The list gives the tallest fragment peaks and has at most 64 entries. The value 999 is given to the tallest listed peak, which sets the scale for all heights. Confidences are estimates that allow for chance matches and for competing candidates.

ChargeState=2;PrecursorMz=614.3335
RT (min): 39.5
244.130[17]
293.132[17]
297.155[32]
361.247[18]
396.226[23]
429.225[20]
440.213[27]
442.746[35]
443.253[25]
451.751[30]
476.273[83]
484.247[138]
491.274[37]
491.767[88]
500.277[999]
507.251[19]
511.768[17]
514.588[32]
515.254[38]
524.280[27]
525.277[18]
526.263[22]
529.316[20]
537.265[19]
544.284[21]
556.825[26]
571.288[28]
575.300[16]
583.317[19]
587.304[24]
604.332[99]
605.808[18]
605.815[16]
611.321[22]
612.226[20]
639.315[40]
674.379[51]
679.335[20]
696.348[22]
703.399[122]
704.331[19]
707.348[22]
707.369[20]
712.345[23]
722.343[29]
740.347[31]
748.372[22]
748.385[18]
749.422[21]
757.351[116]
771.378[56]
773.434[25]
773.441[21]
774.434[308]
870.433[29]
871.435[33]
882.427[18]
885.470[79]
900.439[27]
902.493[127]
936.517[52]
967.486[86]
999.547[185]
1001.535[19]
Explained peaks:
- int. PQA, 297.16
- y3+, 361.25
- int. PQAV, 396.23
- y8-H2O++, 442.75
- y8++, 451.75
- y4+, 476.27
- y9-H2O++, 491.27
- y9-NH3++, 491.77
- y9++, 500.28
- b5-H2O+, 507.25
- int. PQAVQ, 524.28
- y10++, 556.83
- y5-NH3+, 587.30
- y5+, 604.33
- prec-NH3++, 605.82
- int. PQAVQD, 639.32
- y6+, 703.40
- y7+, 774.43
- y8-NH3+, 885.47
- y8+, 902.49
- y9+, 999.55
What it could be:
  DLPQAVQDTIK: almost certain
Modifications: none | Calculated mass: 1226.6507 Da | Precursor error: +1.4 ppm | Cleavages seen: 8 of 10 | Observed mass: 1226.652 Da

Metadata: Sample species: Phocaeicola dorei CL02T00C15. Enzyme: trypsin. For these measurements the instrument was timsTOF Pro.